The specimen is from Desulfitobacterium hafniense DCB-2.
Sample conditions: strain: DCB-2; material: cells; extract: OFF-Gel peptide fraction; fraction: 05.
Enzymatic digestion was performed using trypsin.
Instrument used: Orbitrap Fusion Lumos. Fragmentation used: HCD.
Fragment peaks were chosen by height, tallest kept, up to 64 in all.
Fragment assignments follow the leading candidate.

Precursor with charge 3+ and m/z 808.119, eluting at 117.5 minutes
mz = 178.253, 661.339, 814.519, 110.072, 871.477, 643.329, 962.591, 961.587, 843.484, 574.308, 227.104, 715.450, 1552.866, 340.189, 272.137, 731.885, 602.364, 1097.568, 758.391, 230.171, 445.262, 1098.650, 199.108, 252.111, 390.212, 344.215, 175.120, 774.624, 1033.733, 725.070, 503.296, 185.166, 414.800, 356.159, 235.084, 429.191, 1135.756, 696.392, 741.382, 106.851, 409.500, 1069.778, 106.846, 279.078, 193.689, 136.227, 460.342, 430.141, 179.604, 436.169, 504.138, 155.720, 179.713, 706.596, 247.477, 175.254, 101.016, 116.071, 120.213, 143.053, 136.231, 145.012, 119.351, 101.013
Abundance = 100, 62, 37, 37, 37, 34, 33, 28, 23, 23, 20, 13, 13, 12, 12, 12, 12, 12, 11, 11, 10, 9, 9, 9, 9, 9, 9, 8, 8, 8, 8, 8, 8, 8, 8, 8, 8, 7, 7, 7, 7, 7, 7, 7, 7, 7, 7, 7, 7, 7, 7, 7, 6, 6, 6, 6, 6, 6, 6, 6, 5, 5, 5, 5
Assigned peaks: 175.120 y1 +R, 390.212 y3 +TN, 503.296 y4 +L, 602.364 y5 +V, 715.450 y6 +L, 814.519 y7 +V, 961.587 y8 +F, 1098.650 y9 +H, 344.215 b1 +[+229.1629]-N, 445.262 b2 +T, 574.308 b3 +E, 661.339 b4 +S, 758.391 b5 +P, 871.477 b6 +I, 1097.568 b8 +PE, 272.137 y2-NH3, 643.329 b4-H2O, 843.484 a6, 199.108 int(PE-CO), 227.104 int(PE), 252.111 int(NH), 340.189 int(IPE), 110.072 H immonium, 230.171 tag ion, 962.591 y8 iso1
Suggested sequence: [+229.1629]-NTESPIPELNHFVLVLTNR (prob. 99%)
Formula: C106[13C]4H177N28[15N]O32 | Share of listed intensity explained: 57% | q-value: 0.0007 | Protein: Uncharacterized protein (Dhaf_3033, B8FZZ5) | Position in protein: 21-39 | Species: Desulfitobacterium hafniense | Measured neutral mass: 2421.335 Da